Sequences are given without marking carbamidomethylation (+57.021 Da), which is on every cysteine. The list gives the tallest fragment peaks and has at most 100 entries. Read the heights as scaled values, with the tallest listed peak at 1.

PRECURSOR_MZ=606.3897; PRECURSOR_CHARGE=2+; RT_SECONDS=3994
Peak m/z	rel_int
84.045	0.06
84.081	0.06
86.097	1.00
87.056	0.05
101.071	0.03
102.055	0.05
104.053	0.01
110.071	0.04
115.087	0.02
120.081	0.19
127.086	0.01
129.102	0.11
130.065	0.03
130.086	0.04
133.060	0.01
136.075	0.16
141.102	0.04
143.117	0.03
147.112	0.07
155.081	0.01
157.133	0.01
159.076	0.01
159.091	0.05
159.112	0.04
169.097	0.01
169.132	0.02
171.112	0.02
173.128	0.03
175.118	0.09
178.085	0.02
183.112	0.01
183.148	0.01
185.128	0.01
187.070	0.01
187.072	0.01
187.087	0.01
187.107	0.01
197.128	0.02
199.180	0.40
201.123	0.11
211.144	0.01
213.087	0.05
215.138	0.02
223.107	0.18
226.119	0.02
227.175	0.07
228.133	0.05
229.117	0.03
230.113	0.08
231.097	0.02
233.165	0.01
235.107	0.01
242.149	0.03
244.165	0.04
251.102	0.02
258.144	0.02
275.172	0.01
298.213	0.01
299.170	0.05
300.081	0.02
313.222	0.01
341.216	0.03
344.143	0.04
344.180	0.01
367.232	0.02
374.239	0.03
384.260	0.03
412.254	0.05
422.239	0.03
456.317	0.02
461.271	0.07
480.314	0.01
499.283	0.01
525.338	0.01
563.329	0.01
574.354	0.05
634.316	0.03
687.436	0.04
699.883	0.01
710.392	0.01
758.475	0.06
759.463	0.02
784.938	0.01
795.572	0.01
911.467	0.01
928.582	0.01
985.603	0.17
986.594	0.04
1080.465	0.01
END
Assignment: LIGGLALLSNIK (0.99)
Modified residues: none | Backbone bonds with an ion: 9 of 11 | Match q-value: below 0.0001 | Organism: Phaeodactylum tricornutum | Order not fixed by the main ion series: N10-I11
Ion assignments: 84.081 [Imm-K-NH3], 86.097 [Imm-L/I], 87.056 [Imm-N], 129.102 [y1-H2O], 130.086 [y1-NH3], 143.117 [internal IG-CO], 147.112 [y1], 157.133 [internal LA-CO], 171.112 [internal IG], 173.128 [internal LS-CO], 183.112 [internal LS-H2O], 185.128 [internal LA], 199.180 [a2], 201.123 [internal LS], 227.175 [b2], 228.133 [internal NI], 242.149 [internal GLA], 298.213 [internal LAL], 299.170 [internal GGLA], 313.222 [a4], 341.216 [b4], 374.239 [y3], 461.271 [y4], 525.338 [b6], 574.354 [y5], 687.436 [y6], 758.475 [y7], 928.582 [y9], 985.603 [y10]

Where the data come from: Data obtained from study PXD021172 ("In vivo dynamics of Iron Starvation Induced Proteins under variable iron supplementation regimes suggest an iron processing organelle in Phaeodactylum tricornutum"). Source species: Phaeodactylum tricornutum. Sample details: material: cells. Digestion was done with trypsin. The instrument in this experiment was Q Exactive Plus.